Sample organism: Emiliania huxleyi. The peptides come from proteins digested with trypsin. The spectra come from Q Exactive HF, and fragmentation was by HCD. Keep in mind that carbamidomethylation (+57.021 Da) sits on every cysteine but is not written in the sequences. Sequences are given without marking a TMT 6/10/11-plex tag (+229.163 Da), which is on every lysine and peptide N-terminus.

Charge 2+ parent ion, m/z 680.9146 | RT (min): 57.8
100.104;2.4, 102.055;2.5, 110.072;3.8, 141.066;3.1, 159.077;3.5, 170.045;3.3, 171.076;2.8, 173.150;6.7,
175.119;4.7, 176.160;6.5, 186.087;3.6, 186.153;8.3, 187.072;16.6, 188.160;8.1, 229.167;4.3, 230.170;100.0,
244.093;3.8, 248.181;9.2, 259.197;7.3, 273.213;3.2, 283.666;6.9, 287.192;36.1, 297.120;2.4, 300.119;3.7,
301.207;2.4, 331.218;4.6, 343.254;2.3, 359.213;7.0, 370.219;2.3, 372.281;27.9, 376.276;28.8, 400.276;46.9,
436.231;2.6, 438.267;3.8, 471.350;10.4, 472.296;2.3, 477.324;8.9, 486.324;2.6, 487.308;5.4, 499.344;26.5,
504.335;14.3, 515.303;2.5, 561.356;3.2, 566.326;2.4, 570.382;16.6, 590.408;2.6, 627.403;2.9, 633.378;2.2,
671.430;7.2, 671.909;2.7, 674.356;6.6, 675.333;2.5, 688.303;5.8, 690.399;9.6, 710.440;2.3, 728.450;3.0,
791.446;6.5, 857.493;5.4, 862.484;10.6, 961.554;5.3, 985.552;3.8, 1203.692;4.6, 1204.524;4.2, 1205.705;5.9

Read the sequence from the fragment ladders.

Charge 2+ and m/z 680.9146 put the neutral mass of the precursor at 1359.815 Da.

y ladder as read from the C-terminus, with water plus a proton (19.018) as the base:
y1 376.276: +357.258 = K(+229.16)
y2 504.335: +128.059 = Q
y3 633.378: +129.043 = E
y4 690.399: +57.021 = G
y5 791.446: +101.047 = T
y6 862.484: +71.038 = A
y7 961.554: +99.070 = V
Step from the final y ion to the whole peptide (MH+): 399.27 = a gap, perhaps A + V, or G + L/I, after taking off the terminal +229.16

The b-ion series, read from the N-terminus, with a start of 1.007 (one proton):
b1 287.192: +286.185 = G with the terminal +229.16
b2 400.276: +113.084 = L/I
b3 499.344: +99.068 = V
b4 570.382: +71.038 = A
b5 671.430: +101.048 = T
b6 728.450: +57.020 = G
b7 857.493: +129.043 = E
b8 985.552: +128.059 = Q
MH+ - H2O - last b ion: 357.26 = K(+229.16)

The sequence assigned to this spectrum is GLVATGEQK, and its computed mass is 1359.813 Da. The masses do not tell L from I, so that choice is not read from the ladders.

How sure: very high, 99%
Peak annotations: 376.276 = y1 +K; 504.335 = y2 +Q; 633.378 = y3 +E; 690.399 = y4 +G; 791.446 = y5 +T; 862.484 = y6 +A; 961.554 = y7 +V; 287.192 = b1 +G; 400.276 = b2 +L; 499.344 = b3 +V; 570.382 = b4 +A; 671.430 = b5 +T; 728.450 = b6 +G; 857.493 = b7 +E; 985.552 = b8 +Q; 486.324 = y2-H2O; 487.308 = y2-NH3; 710.440 = b6-H2O; 259.197 = a1; 372.281 = a2; 471.350 = a3; 671.909 = p-H2O++; 141.066 = int(TG-H2O); 159.077 = int(TG); 187.072 = int(GE); 102.055 = imm E; 230.170 = cleaved tag